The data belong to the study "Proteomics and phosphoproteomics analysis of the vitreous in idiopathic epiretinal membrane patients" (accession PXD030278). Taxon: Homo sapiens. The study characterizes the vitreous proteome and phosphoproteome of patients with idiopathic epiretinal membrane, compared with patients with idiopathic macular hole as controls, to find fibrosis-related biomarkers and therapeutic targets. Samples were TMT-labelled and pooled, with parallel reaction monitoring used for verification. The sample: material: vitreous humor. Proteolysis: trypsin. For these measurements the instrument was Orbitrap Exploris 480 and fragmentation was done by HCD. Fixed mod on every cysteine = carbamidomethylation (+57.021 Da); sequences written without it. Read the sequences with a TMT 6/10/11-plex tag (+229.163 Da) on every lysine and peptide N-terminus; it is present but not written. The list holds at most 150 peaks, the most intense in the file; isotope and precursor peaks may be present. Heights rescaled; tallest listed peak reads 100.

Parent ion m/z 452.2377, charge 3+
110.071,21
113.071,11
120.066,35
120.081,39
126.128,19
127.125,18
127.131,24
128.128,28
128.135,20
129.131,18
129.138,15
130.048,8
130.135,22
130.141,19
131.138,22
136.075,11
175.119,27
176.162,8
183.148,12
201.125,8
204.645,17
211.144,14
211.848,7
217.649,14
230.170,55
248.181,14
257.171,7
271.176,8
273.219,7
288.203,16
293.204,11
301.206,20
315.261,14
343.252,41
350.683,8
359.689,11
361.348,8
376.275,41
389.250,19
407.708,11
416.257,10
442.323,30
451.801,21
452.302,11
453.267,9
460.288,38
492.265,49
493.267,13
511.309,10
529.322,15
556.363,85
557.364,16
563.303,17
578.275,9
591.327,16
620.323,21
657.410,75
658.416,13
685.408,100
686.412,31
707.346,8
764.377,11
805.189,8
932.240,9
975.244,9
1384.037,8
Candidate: FDAGSGMATIR
How sure: 99%
Chemical formula: C55[13C]4H96N15[15N]O18S; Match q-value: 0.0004; Residues whose order the peaks leave open: F1-D2, S5-G6
Peak labels: 175.119 (y1) | 288.203 (y2) | 389.250 (y3) | 460.288 (y4) | 591.327 (y5) | 492.265 (b2) | 563.303 (b3) | 620.323 (b4) | 764.377 (b6) | 271.176 (y2-NH3) | 120.081 (Imm-F) | 230.170 (tag ion) | 126.128 (reporter) | 127.125 (reporter) | 127.131 (reporter) | 128.128 (reporter) | 128.135 (reporter) | 129.131 (reporter) | 129.138 (reporter) | 130.135 (reporter) | 130.141 (reporter) | 131.138 (reporter) | 493.267 (b2 M+1)